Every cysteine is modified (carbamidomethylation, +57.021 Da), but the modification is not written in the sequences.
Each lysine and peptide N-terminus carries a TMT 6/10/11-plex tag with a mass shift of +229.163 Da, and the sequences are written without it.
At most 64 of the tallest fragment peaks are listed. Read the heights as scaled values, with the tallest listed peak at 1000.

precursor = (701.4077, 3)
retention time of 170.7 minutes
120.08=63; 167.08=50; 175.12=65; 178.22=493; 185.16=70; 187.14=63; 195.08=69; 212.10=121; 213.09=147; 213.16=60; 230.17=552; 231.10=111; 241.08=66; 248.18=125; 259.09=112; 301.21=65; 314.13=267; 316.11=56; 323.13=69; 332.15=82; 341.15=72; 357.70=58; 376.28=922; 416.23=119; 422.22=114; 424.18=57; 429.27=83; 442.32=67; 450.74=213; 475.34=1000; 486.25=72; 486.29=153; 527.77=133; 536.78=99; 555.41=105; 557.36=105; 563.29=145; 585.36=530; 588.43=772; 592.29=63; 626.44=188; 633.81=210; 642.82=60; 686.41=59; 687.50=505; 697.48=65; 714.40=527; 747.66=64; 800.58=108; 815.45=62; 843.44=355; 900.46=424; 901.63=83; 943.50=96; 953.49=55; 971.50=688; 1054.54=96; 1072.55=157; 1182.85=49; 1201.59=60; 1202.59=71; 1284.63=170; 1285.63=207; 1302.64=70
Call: AQGVEEGATETLVLVK
Assignment confidence: secure, 99%
Not ruled out: n/a
Modifications: only the fixed ones
Molecular formula: C87[13C]8H162N20[15N]2O30
Monoisotopic mass: 2101.2036 Da
Error: -1.1 ppm
Matched intensity: 74%
Cleavages seen: 15 of 15
Taxon: Mus musculus
Stretches of unproven order: none
Fragment ions: 475.34 y_2; 376.28 y_1; 588.43 y_3; 971.50 b_8; 230.17 tag ion; 585.36 b_4; 714.40 b_5; 687.50 y_4; 900.46 b_7; 843.44 b_6; 314.13 int(TET-H2O); 1285.63 b_11-H2O isotope; 1284.63 b_11-H2O; 1072.55 b_9; 486.29 b_3; 213.09 int(TE-H2O); 259.09 int(EE); 231.10 int(TE); 800.58 y_5; 557.36 y_8-H2O++; 943.50 a_8; 1054.54 b_9-H2O; 429.27 b_2; 901.63 y_6; 332.15 int(TET); 1202.59 b_10 isotope; 1302.64 b_11; 185.16 int(LV-CO); 241.08 int(EE-H2O); 301.21 b_1; 815.45 a_6; 1201.59 b_10; 213.16 int(LV); 686.41 y_11-NH3++; 316.11 int(EEG); 953.49 b_8-H2O

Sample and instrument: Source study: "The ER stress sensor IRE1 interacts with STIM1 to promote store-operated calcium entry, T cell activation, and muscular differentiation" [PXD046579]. Sample organism: Mus musculus. Experimental condition: strain: mouse embryonic fibroblasts; material: cells; medium: 25 mM glucose medium; extract: Fe-NTA phosphopeptide enrichment; mixed genotypes: IRE1 knockout and IRE1 knockout with IRE1-HA re-expression. The digestion used trypsin. MS/MS on Orbitrap Fusion Lumos, fragmentation by HCD.